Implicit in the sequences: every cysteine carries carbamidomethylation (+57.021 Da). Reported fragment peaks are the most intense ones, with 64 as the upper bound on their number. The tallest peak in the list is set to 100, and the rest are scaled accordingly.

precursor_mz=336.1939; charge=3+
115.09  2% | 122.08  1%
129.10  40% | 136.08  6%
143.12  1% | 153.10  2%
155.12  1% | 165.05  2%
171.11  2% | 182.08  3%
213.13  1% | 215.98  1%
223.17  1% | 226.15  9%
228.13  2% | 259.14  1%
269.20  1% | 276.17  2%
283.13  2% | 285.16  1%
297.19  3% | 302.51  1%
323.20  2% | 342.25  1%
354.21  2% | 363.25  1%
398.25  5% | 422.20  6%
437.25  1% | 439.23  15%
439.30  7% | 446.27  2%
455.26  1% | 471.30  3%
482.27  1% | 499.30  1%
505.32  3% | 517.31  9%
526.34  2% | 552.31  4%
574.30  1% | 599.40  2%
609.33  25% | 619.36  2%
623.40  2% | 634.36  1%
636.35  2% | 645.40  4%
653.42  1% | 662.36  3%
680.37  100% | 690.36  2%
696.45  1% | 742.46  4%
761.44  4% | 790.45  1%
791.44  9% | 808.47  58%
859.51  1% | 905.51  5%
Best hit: TPKAGIRTY (0.99)
Mass error: -0.9 ppm
Matched intensity: 70%
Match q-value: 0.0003
Observed mass: 1005.560 Da
Order not shown by the fragments: none
Peak annotations: [(182.08, "y1 +Y"), (283.13, "y2 +T"), (439.23, "y3 +R"), (552.31, "y4 +I"), (609.33, "y5 +G"), (680.37, "y6 +A"), (808.47, "y7 +K"), (905.51, "y8 +P"), (302.51, "y8^3"), (455.26, "b5"), (228.13, "b5^2"), (422.20, "y3-NH3"), (662.36, "y6-H2O"), (790.45, "y7-H2O"), (791.44, "y7-NH3"), (437.25, "b5-H2O"), (354.21, "b7-NH3^2"), (171.11, "a2"), (226.15, "internal-PK"), (297.19, "internal-PKA"), (398.25, "internal-AGIR"), (623.40, "internal-PKAGIR"), (136.08, "immonium Y")]

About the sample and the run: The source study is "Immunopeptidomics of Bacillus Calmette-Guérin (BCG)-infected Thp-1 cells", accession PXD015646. Recorded for this sample: organism: Homo sapiens infected with Mycobacterium bovis BCG; strain: THP-1; material: macrophage-like cells (PMA-differentiated); treatment: infection with BCG-GFP; extract: HLA class I-bound peptides (W6/32 immunoprecipitation); fraction: pooled odd HPLC fractions. A protease was not used on the sample before the peptides were measured. MS/MS acquired on Orbitrap Fusion Lumos.